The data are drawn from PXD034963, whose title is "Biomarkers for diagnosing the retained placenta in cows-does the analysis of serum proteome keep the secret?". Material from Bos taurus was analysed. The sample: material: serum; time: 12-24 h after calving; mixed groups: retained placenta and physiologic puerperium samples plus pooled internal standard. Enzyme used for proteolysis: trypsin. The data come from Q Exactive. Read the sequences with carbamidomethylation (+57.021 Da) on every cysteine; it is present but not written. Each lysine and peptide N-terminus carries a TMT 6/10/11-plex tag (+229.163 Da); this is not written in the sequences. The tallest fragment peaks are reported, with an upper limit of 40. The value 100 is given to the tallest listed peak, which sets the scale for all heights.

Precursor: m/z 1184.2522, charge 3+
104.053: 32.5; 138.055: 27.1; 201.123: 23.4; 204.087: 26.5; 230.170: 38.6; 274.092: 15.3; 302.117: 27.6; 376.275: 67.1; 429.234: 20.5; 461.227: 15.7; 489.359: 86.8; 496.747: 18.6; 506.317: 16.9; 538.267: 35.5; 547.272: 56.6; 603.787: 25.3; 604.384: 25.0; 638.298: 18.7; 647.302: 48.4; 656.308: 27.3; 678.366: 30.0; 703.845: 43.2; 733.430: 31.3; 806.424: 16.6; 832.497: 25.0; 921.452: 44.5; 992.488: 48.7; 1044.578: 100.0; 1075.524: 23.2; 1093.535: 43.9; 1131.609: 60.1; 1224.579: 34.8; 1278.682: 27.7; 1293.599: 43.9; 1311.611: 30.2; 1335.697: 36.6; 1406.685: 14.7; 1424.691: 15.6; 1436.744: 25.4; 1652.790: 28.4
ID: YLGDQDATMSILDISMMTGFSPDVEDLK
Certainty: very high
Modified residues: only the fixed ones
Formula: C149[13C]8H250N32[15N]2O52S3
Monoisotopic mass: 3549.7335 Da
Precursor mass error: +0.4 ppm
Cleavages seen: 20 of 27
Taxon: Bos taurus
Measured neutral mass: 3549.735 Da
Fragment annotation:
  1044.58 y7
  489.36 y2
  376.28 y1
  1131.61 y8
  992.49 b7
  921.45 b6
  1093.54 b8
  1293.60 b10-H2O
  230.17 tag ion
  1335.70 y10
  1224.58 b9
  104.05 immonium M
  733.43 y4
  1311.61 b10
  678.37 b4
  1652.79 b13
  1278.68 y9
  1436.74 y11
  832.50 y5
  604.38 y3
  201.12 SI internal
  1075.52 b8-H2O
  429.23 SILD internal
  506.32 b2
  806.42 b5
  1424.69 b11
  1406.69 b11-H2O